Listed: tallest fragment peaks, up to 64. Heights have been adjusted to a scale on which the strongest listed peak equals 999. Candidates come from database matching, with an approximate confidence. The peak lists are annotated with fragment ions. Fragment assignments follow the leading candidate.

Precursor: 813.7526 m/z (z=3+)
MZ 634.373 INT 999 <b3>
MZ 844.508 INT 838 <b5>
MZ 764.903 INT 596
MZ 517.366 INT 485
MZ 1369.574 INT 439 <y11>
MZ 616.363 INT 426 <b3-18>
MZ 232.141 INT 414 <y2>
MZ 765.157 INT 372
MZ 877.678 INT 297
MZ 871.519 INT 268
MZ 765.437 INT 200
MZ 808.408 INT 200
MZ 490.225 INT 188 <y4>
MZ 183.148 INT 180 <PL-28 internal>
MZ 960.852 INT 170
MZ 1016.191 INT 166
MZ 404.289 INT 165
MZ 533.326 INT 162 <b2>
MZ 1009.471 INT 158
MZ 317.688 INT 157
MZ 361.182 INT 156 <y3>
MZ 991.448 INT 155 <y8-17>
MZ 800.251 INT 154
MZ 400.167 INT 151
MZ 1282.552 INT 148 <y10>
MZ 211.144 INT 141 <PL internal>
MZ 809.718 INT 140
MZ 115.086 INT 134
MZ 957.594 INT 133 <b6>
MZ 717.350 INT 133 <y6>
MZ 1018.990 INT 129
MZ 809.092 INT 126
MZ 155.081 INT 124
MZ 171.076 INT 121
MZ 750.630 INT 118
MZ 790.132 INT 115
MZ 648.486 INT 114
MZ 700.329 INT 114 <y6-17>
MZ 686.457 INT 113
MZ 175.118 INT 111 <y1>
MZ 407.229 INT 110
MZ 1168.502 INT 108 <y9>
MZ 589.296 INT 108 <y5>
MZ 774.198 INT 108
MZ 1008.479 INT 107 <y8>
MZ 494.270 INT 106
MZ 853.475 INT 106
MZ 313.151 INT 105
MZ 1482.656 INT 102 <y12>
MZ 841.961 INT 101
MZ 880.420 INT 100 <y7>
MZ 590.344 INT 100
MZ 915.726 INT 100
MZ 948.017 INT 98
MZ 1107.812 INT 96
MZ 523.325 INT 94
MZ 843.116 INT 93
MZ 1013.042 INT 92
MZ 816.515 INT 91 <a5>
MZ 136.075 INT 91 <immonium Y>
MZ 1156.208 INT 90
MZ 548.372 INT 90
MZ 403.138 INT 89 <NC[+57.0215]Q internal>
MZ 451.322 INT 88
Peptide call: [+304.2071]-DLTPLILSNC[+57.0215]QYQVEEGR - secure
Modifications: a TMTpro tag on the N-terminus and carbamidomethylation on C10; Elemental formula: C99[13C]7H172N26[15N]2O35S; Theoretical neutral mass: 2438.2436 Da; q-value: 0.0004; From protein: E3 ubiquitin-protein ligase RNF213 (RNF213, Q63HN8); Species: Homo sapiens; Neutral mass: 2438.236 Da

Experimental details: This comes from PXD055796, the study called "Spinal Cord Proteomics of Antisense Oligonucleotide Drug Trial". The sample was taken from Homo sapiens. Experimental condition: run type: fraction series; material: spinal cord tissue; extract: high-pH reversed-phase peptide fraction; fraction: 86. Protease: trypsin. The instrument was Orbitrap Astral, and the fragmentation method was HCD.